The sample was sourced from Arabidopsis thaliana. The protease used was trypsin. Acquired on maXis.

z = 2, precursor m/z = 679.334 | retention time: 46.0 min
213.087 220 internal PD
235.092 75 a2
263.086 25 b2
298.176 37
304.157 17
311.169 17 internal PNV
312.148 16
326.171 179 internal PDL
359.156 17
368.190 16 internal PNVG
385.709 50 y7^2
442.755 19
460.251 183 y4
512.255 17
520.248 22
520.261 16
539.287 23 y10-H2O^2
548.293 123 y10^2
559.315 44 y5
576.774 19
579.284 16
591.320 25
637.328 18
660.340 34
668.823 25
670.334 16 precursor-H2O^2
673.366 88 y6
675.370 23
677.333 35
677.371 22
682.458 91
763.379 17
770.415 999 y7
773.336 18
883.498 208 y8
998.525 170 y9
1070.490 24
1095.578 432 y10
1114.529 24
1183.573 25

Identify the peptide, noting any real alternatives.
MMPDLPNVGVER, probability 99%

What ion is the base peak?
m/z 770.415 is due to y7, that is, the last 7 residues (PNVGVER), charge 1+.